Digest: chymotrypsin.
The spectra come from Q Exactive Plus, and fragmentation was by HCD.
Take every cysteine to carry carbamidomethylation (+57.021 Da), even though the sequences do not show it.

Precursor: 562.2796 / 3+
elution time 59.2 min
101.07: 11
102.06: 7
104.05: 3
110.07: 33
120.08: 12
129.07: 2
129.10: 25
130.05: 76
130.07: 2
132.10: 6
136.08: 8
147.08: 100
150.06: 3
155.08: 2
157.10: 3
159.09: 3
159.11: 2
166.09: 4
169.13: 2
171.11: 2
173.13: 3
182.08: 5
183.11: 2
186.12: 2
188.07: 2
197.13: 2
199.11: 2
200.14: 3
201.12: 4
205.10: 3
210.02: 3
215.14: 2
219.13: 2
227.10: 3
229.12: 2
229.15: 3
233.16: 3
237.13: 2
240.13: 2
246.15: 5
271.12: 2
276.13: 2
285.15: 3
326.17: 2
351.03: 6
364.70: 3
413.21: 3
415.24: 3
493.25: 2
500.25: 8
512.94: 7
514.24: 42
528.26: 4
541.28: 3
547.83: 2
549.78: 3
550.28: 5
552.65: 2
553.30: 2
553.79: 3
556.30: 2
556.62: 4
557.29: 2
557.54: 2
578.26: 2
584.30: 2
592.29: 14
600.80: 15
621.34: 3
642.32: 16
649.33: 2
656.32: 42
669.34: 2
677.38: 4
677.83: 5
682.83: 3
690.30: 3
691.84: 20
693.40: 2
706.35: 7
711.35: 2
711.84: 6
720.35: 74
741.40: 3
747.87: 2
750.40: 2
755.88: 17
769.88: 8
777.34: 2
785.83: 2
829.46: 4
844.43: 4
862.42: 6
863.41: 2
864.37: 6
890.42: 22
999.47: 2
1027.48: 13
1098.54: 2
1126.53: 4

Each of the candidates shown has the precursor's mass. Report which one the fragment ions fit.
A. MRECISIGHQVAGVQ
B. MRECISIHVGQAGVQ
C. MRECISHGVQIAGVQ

Option B: MRECISIHVGQAGVQ. Totals of matched b and y ions: 9 for A, 12 for B and 8 for C.

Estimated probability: 0.99
Fragment matches: 147.08: y1; 130.05: y1-NH3; 720.35: b13++; 656.32: b11++; 514.24: b8++; 110.07: imm. H; 129.10: int(VG-CO); 890.42: b7; 691.84: b12++; 592.29: b10++; 1027.48: b8; 101.07: imm. Q; 769.88: b14++; 102.06: imm. E; 711.84: b13-NH3++; 862.42: a7; 246.15: y2; 201.12: int(IS); 104.05: imm. M; 690.30: b5; 157.10: int(VG); 682.83: b12-H2O++; 173.13: int(IS-CO); 285.15: y3-H2O; 129.07: y1-H2O; 183.11: int(IS-H2O); 229.12: y2-NH3; 237.13: int(HV); 777.34: b6; 711.35: b13-H2O++; 271.12: b2-NH3